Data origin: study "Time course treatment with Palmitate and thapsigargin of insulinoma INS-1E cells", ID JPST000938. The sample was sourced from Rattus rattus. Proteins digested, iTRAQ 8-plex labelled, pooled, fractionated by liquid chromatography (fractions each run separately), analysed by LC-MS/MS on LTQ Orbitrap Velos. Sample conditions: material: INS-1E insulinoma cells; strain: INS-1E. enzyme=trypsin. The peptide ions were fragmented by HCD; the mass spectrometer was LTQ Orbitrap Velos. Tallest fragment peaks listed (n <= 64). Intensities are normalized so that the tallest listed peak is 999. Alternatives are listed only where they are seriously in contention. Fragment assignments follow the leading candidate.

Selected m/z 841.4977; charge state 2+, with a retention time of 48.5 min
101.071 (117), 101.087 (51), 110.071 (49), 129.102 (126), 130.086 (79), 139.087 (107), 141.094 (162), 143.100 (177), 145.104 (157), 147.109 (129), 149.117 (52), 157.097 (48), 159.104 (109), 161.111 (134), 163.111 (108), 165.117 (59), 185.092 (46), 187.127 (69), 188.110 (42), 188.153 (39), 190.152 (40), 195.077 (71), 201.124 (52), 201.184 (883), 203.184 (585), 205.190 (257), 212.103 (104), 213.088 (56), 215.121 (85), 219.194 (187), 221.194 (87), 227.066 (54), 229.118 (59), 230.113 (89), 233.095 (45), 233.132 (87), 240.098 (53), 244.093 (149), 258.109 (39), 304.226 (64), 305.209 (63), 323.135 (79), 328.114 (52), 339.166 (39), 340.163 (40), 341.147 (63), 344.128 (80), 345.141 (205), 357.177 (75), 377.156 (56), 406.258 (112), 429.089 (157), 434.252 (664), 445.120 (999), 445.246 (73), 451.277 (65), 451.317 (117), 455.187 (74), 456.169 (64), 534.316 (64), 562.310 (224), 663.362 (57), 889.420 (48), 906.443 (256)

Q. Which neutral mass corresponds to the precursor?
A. Neutral mass: 1680.981 Da; formula: (m/z − 1.00728) × 2.

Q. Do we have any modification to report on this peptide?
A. Yep: an iTRAQ 8-plex tag on the N-terminus and an iTRAQ 8-plex tag on K9.

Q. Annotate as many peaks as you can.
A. imm Q at 101.071, cleaved tag at 305.209, a1 at 406.258, b1 at 434.252, y1 at 451.317, a2 at 534.316, b2 at 562.310, b3 at 663.362, b5-NH3 at 889.420, b5 at 906.443

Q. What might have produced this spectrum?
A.
  (itraq8)-EQTQDLIVK(itraq8) (confidence 99%)

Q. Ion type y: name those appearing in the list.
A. y1.

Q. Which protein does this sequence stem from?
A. Conserved oligomeric Golgi complex subunit 6 (Cog6, Q68FP9, Rattus norvegicus), residues 127 to 135.